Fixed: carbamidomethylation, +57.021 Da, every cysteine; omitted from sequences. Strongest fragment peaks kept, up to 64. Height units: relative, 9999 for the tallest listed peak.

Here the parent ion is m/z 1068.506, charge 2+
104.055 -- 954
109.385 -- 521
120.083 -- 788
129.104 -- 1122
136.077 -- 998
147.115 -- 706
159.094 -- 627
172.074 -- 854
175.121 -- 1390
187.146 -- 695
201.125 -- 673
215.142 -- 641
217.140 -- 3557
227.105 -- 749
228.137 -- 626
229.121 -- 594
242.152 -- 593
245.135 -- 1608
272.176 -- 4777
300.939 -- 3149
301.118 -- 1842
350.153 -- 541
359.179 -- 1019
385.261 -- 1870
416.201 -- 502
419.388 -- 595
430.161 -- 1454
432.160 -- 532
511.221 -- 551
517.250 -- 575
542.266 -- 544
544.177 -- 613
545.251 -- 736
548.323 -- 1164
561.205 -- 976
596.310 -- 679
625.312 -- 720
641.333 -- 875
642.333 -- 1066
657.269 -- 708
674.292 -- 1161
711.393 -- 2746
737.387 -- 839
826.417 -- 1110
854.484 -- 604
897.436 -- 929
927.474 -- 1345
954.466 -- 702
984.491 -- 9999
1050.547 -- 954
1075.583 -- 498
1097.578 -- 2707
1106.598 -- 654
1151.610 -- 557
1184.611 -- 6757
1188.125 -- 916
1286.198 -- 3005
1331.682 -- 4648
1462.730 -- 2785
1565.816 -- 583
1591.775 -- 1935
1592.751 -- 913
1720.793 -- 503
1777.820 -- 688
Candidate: MINGEEMFSIGTDYYLPR
Confidence: 99%
Could also be: -
Mods: none; Monoisotopic mass: 2134.9704 Da; Explained intensity: 69%; Bond coverage: 16 of 17; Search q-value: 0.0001; Observed mass: 2134.997 Da
Ion assignments:
104.055,imm(M)
120.083,imm(F)
136.077,imm(Y)
172.074,NG internal
175.121,y1
201.125,SI internal
217.140,a2
228.137,IN internal
245.135,b2
272.176,y2
301.118,NGE internal
359.179,b3
385.261,y3
416.201,b4
430.161,NGEE internal
517.250,a5
545.251,b5
548.323,y4
657.269,b6-NH3
674.292,b6
711.393,y5
826.417,y6
927.474,y7
984.491,y8
1097.578,y9
1184.611,y10
1331.682,y11
1462.730,y12
1591.775,y13
1720.793,y14
1777.820,y15

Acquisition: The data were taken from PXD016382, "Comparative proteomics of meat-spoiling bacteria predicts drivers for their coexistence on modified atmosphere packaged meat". The proteins underwent trypsin digestion. Fragment spectra were generated by HCD and measured on Q Exactive HF-X.